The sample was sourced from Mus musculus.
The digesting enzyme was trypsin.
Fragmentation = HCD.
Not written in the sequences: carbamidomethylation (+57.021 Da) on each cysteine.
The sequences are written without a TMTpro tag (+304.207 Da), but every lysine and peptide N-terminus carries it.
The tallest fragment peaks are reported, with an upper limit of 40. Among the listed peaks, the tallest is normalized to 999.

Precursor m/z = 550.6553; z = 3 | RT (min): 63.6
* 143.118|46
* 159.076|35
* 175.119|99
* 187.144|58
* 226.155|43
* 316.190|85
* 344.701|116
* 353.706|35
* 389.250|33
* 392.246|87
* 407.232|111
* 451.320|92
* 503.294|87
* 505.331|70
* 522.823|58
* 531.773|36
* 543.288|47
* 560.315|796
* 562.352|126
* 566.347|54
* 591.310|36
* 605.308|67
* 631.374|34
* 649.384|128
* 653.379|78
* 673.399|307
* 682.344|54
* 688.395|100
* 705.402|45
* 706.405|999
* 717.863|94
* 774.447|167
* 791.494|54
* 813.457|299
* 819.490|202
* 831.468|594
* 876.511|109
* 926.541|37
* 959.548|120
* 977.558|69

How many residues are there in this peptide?
It has 14 residues.

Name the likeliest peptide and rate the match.
#1 SLGSGLGTLGNTIR (prob. 99%)

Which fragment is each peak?
175.12: y(1), 389.25: y(3), 503.29: y(4), 560.32: y(5), 673.40: y(6), 774.45: y(7), 831.47: y(8), 392.25: b(1), 505.33: b(2), 562.35: b(3), 649.38: b(4), 706.41: b(5), 819.49: b(6), 876.51: b(7), 977.56: b(8), 543.29: y(5)-NH3, 813.46: y(8)-H2O, 407.23: y(8)-H2O(2+), 926.54: y(9)-H2O, 631.37: b(4)-H2O, 688.40: b(5)-H2O, 959.55: b(8)-H2O, 791.49: a(6), 159.08: internal GT

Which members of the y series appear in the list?
y1, y3, y4, y5, y6, y7 and y8.

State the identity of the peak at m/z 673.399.
m/z 673.399 is labelled y(6), which refers to the last 6 residues (LGNTIR), charge 1+.